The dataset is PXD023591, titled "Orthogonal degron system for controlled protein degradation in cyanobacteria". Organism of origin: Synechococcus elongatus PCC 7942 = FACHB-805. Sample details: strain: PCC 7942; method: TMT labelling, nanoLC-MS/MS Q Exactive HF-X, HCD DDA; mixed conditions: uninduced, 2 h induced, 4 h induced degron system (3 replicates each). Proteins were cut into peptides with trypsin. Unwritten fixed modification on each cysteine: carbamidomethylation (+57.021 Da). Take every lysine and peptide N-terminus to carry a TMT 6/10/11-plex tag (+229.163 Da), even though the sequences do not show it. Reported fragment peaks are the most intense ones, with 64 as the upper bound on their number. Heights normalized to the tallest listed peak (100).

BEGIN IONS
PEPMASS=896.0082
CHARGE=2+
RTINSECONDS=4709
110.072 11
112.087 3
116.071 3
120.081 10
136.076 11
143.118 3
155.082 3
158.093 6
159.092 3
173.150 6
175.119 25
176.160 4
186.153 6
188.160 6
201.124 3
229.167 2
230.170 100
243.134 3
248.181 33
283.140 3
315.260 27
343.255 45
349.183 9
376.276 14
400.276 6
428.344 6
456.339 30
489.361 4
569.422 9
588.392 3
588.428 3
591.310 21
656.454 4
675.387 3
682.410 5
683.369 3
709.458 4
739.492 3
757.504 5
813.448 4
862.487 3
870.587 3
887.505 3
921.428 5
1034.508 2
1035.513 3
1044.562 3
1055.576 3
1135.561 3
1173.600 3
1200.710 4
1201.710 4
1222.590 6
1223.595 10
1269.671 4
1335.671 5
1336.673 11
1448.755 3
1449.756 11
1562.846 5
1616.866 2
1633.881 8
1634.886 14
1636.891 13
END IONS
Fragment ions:
175.12 y1 +R
349.18 y3 +SS
591.31 y5 +LE
921.43 y9
1034.51 y10 +L
1135.56 y11 +T
1222.59 y12 +S
1335.67 y13 +L
1448.76 y14 +L
343.26 b1 +L
456.34 b2 +L
569.42 b3 +L
656.45 b4 +S
757.50 b5 +T
870.59 b6 +L
1200.71 b10
158.09 y1-NH3
739.49 b5-H2O
315.26 a1
428.34 a2
112.09 immonium R-NH3
230.17 cleaved tag
1035.51 y10 isotope
1201.71 b10 isotope
Possible identities:
#1 LLLSTLGSADLESSR [almost certain]
Modifications: only the fixed ones
Calculated monoisotopic mass: 1789.9988 Da
Precursor error: +1.7 ppm
Share of listed intensity explained: 57%
Source protein: Transcription antitermination protein NusB (nusB, Q8GIR7)
Protein's organism: Synechococcus elongatus
Observed mass: 1790.002 Da
Residues whose order the peaks leave open: G7-D10, L11-E12